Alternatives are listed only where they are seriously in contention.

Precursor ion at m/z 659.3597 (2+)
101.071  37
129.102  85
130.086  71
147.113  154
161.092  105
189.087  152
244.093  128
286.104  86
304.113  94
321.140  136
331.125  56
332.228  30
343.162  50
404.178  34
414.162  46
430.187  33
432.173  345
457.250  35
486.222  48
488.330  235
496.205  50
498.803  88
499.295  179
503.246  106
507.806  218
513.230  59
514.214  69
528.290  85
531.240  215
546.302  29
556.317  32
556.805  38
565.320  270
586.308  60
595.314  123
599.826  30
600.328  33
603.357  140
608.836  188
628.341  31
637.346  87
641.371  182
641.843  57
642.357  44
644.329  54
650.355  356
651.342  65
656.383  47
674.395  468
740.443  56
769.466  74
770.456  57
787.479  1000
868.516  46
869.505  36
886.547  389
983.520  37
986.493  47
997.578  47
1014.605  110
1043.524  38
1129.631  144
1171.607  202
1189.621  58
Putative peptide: TSDQVLADRGKK, probability 99%
Modified residues: none
Bonds covered: 10 of 11
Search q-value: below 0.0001
Order not fixed by the main ion series: G10-K11
Ions assigned: 101.07 [immonium Q], 129.10 [y1-18], 130.09 [y1-17], 147.11 [y1], 161.09 [a2], 189.09 [b2], 244.09 [int. DQ], 286.10 [b3-18], 304.11 [b3], 331.13 [int. SDQ], 332.23 [y3], 343.16 [int. DQV], 404.18 [a4], 414.16 [b4-18], 432.17 [b4], 457.25 [int. DRGK], 488.33 [y4], 498.80 [y9-18^2+], 499.30 [y9-17^2+], 503.25 [a5], 507.81 [y9^2+], 513.23 [b5-18], 514.21 [b5-17], 531.24 [b5], 556.32 [y10-18^2+], 556.81 [y10-17^2+], 565.32 [y10^2+], 586.31 [b11^2+], 599.83 [y11-18^2+], 600.33 [y11-17^2+], 603.36 [y5], 608.84 [y11^2+], 644.33 [b6], 650.36 [p-18^2+], 656.38 [y6-18], 674.40 [y6], 769.47 [y7-18], 770.46 [y7-17], 787.48 [y7], 886.55 [y8], 986.49 [b9], 997.58 [y9-17], 1014.61 [y9], 1129.63 [y10], 1171.61 [b11]

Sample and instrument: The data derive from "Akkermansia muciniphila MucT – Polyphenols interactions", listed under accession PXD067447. The sample derives from Akkermansia muciniphila ATCC BAA-835. The sample: strain: MucT (ATCC BAA-835); material: cells; medium: basal medium; treatment: vehicle control; time: 12 h. Protease for the digest: trypsin. How were the spectra acquired? On Orbitrap Exploris 480, using HCD.